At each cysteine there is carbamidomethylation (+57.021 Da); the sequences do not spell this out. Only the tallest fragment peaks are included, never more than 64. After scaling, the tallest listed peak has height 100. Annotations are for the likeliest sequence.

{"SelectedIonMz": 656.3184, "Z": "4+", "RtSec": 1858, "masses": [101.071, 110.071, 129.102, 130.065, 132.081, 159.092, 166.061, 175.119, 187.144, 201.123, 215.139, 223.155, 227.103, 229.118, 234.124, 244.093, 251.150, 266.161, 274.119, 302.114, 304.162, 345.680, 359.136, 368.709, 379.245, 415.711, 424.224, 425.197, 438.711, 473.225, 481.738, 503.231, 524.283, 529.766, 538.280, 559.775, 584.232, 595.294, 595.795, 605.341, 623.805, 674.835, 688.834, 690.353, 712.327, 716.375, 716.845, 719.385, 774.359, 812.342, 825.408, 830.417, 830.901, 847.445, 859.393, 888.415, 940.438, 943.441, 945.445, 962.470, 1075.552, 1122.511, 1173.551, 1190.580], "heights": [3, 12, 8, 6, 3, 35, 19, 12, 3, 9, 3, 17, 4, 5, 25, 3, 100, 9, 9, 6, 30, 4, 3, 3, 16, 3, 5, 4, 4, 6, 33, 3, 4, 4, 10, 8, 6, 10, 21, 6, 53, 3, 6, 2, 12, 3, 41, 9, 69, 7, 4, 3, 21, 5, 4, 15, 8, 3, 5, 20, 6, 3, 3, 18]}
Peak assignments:
ion	m/z
immonium Q	101.071
immonium H	110.071
immonium W	159.092
y(1)	175.119
internal-DI-CO	201.123
a(2)	223.155
internal-PE	227.103
internal-DI	229.118
internal-EN	244.093
b(2)	251.150
internal-HK	266.161
internal-DW-CO	274.119
internal-DW	302.114
y(2)	304.162
y(5)(2+)	345.680
internal-DWG	359.136
b(3)	379.245
b(7)-NH3(2+)	415.711
b(7)(2+)	424.224
y(7)(2+)	438.711
b(8)-NH3(2+)	473.225
b(8)(2+)	481.738
y(8)(2+)	503.231
b(9)-NH3(2+)	529.766
b(9)(2+)	538.280
y(9)(2+)	559.775
internal-PENQD	584.232
y(10)(2+)	595.294
b(10)(2+)	595.795
b(5)	605.341
y(11)(2+)	623.805
b(11)(2+)	688.834
y(5)	690.353
y(12)(2+)	716.845
b(6)	719.385
y(13)(2+)	774.359
b(7)-NH3	830.417
y(14)(2+)	830.901
b(7)	847.445
y(7)-NH3	859.393
y(15)(2+)	888.415
y(16)-H2O(2+)	943.441
b(8)-NH3	945.445
b(8)	962.470
b(9)	1075.552
y(19)(2+)	1122.511
b(10)-NH3	1173.551
b(10)	1190.580
Possible peptides:
* LHKPENQDIDWGALEGETREER, probability 0.99
Modifications: none; Molecular formula: C111H172N34O40; Precursor error: -1.0 ppm; Intensity explained: 86%; Bond coverage: 16 of 21; Taxon: Homo sapiens; Precursor neutral mass: 2621.244 Da

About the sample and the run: Sampled organism(s): Homo sapiens. Sample conditions: clinical group: histologically normal; time: adult; material: B cells; extract: basic reversed-phase peptide fractionation; method: basic reversed-phase fractionation, LTQ Orbitrap Velos; fraction: 32. The spectra were recorded with HCD fragmentation.